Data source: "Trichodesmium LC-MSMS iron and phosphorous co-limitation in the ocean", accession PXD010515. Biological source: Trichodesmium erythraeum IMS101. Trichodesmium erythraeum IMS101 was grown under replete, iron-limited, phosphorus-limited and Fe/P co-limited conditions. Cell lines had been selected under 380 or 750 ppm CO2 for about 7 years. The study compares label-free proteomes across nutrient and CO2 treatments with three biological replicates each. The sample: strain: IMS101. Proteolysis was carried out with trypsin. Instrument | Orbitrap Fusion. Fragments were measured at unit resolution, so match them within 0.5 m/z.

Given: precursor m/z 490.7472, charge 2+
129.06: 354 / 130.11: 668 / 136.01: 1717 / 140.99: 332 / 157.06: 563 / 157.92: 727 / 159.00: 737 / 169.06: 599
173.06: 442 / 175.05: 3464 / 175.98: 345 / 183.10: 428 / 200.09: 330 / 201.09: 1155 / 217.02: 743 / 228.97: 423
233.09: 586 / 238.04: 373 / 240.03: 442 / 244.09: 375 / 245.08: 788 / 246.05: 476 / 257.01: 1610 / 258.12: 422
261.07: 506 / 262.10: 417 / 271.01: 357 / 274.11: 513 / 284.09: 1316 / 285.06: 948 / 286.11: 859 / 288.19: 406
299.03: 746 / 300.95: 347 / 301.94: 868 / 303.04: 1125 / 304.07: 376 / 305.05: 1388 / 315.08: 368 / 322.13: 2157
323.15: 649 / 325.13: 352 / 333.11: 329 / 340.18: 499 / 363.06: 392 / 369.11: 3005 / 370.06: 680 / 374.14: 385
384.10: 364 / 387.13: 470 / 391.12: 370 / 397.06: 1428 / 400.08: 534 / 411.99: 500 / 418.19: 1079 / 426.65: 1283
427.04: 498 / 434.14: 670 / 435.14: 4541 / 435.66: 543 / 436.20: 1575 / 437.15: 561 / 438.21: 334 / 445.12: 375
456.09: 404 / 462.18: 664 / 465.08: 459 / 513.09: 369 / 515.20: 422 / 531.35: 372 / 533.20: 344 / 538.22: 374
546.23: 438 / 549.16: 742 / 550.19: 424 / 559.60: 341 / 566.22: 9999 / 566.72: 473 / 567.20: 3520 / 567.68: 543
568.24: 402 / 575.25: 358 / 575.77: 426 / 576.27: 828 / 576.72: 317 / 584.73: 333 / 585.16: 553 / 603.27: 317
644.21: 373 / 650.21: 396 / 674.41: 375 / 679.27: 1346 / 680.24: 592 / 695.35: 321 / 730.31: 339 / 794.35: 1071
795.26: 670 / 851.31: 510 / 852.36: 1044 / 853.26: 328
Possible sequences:
1. EGDIMLFR - very high, 99%
Mods: none
Molecular formula: C43H69N11O13S
Calculated monoisotopic mass: 979.4797 Da
Taxon: Trichodesmium erythraeum
Precursor neutral mass: 979.480 Da
Residues the ladder does not order: none
Identified fragments:
y1-H2O	157.06
a2	159.00
b2-H2O	169.06
y1	175.05
a3	274.11
b3-H2O or y4²⁺	284.09
b3	301.94
y2-NH3	305.05
y2	322.13
b4-H2O	397.06
y3-NH3	418.19
y7²⁺	426.65
y3	435.14
b5	546.23
y4-NH3	549.16
y4	566.22
y5	679.27
y5 isotope	680.24
y6	794.35
y6 isotope	795.26